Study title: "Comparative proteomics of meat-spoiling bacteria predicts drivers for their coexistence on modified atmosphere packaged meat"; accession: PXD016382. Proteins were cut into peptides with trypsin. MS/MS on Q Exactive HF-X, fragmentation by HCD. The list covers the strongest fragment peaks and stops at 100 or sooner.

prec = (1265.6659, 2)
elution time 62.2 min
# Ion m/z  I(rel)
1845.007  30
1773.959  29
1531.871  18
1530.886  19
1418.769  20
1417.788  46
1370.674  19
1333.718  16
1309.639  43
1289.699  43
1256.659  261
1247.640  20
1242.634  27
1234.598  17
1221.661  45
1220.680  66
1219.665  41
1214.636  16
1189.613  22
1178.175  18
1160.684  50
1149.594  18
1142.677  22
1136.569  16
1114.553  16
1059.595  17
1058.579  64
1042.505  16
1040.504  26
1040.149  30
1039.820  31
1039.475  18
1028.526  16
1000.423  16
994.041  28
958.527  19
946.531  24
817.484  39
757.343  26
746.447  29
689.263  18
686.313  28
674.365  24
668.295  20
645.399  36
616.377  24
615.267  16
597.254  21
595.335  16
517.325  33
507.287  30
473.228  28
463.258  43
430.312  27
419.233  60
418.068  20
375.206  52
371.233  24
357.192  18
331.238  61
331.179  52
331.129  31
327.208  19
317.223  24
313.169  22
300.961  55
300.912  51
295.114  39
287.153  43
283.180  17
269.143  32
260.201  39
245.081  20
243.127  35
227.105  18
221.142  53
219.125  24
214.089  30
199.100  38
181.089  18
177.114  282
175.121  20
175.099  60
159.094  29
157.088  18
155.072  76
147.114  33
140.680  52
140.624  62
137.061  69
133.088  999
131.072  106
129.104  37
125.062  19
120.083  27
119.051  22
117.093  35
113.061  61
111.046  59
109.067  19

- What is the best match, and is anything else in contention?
  EGLDEAAANELKETLEATGASVALK
Reliability: near certain, 99%

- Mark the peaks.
  m/z 1256.659: precursor-H2O^2
m/z 1058.579: y21^2
m/z 331.238: y3
m/z 1160.684: y12
m/z 1417.788: y14
m/z 1289.699: y13
m/z 260.201: y2
m/z 817.484: y9
m/z 129.104: y1-H2O
m/z 645.399: y7
m/z 517.325: y5
m/z 147.114: y1
m/z 1845.007: y18
m/z 1773.959: y17
m/z 746.447: y8
m/z 994.041: y20^2
m/z 686.313: b7
m/z 473.228: internal ETLE
m/z 430.312: y4
m/z 757.343: b8
m/z 946.531: y10
m/z 371.233: internal ELK
m/z 597.254: b6-H2O
m/z 668.295: b7-H2O
m/z 958.527: y19^2
m/z 1530.886: y15
m/z 1370.674: b13
m/z 1059.595: y11
m/z 1042.505: b21-NH3^2
m/z 615.267: b6
m/z 1000.423: b10

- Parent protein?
  Large ribosomal subunit protein bL12 (rplL, A0A9Q3SVM8, Leuconostoc gasicomitatum), residues 97 to 121.